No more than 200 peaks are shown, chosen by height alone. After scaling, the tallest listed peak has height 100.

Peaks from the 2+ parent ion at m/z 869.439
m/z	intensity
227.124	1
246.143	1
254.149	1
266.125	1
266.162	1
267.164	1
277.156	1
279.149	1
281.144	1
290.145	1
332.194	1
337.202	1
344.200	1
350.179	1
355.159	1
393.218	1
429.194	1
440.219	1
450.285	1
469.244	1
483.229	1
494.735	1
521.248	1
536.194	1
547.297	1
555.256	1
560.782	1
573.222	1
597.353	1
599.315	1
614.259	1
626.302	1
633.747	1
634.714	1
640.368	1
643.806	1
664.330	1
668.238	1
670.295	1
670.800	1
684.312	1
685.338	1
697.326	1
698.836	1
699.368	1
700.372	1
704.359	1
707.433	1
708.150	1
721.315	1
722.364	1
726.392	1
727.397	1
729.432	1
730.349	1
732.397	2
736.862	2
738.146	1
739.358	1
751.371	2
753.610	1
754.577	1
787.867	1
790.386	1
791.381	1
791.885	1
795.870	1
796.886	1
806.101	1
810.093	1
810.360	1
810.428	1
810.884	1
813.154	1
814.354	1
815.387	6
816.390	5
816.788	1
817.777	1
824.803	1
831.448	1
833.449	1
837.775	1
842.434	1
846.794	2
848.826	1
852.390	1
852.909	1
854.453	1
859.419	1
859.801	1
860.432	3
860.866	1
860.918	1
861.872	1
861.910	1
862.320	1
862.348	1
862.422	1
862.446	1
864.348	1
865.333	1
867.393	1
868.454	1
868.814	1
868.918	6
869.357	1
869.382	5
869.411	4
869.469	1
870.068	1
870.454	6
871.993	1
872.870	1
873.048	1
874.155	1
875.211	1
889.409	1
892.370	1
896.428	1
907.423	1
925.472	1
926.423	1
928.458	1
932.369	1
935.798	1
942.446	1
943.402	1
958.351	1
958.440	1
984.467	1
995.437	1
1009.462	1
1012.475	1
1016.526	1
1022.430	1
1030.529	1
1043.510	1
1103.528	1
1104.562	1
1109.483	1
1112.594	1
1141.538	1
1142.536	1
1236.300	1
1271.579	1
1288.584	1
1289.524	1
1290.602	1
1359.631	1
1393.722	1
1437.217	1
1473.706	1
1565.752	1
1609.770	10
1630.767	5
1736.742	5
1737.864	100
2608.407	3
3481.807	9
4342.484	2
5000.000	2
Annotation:
| m/z | ion |
|---|---|
| 290.145 | y2 +DR |
| 626.302 | y5 +AHQ |
| 810.428 | y7 +LA |
| 1012.475 | y9 +SD |
| 1141.538 | y10 +E |
| 1288.584 | y11 +F |
| 1359.631 | y12 +A |
| 736.862 | y13^2+ +L |
| 1609.770 | y14 +H |
| 266.162 | b2 +KH |
| 450.285 | b4 +LA |
| 597.353 | b5 +F |
| 726.392 | b6 +E |
| 928.458 | b8 +SD |
| 1271.579 | y11-NH3 |
| 796.886 | y14-NH3^2+ |
| 860.432 | precursor-H2O^2+ |
| 860.918 | precursor-NH3^2+ |
| 1737.864 | precursor |
| 1142.536 | y10 M+1 |
Candidate: KHLAFESDLAAHQDR (probable)
Modified residues: none
Molecular formula: C75H116N24O24
Share of listed intensity explained: 48%
Bonds covered: 9 of 14
Neutral mass: 1736.863 Da
Residues the ladder does not order: S7-D8, L9-A10, A11-Q13, D14-R15

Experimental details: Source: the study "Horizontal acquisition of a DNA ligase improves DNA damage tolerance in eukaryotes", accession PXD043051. Taxonomy: Adineta vaga. Sample details: material: whole animal soluble protein extract. Protease for the digest: trypsin. For these measurements the instrument was timsTOF Pro.